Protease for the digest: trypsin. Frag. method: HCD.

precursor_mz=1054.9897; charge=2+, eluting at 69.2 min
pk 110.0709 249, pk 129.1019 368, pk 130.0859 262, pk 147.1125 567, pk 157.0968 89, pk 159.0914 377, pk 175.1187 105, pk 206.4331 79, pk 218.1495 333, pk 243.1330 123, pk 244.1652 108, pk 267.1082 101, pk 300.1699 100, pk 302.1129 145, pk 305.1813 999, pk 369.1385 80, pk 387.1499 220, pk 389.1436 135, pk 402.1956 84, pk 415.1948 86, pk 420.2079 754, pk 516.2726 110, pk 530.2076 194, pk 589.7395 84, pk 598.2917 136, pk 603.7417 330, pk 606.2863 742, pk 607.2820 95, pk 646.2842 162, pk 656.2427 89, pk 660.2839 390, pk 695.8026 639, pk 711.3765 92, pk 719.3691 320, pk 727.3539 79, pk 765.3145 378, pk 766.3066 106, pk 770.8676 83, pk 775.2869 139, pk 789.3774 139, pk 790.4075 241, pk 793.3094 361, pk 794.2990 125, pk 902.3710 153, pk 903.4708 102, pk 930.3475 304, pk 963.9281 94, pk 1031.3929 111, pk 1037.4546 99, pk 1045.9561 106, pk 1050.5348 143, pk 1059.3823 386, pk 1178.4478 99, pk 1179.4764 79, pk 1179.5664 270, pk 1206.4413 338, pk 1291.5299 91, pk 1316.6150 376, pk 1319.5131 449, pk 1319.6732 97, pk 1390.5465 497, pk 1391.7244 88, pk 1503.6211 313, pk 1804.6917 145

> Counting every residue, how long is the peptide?
19 residues long.

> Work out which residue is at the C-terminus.
It is lysine (K).

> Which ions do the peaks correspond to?
immonium H (110.0709), y1-H2O (129.1019), y1-NH3 (130.0859), y1 (147.1125), immonium W (159.0914), y2 (218.1495), internal HE (267.1082), internal LW (300.1699), internal WD (302.1129), y3 (305.1813), internal PSSD (387.1499), internal WDS (389.1436), y4-H2O (402.1956), internal LWD (415.1948), y4 (420.2079), b10++ (530.2076), b11++ (603.7417), y5 (606.2863), b12++ (660.2839), b13++ (695.8026), y6 (719.3691), a8 (765.3145), y7 (790.4075), b8 (793.3094)

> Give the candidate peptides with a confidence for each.
* (pyro)-QAPSSDSHHEFLALWDSAK - 0.99

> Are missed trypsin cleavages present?
The peptide contains none.

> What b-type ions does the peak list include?
b8, b10, b11, b12 and b13.

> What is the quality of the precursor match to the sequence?
The calculated value is m/z 1054.9872, and the resulting error is +2.3 ppm.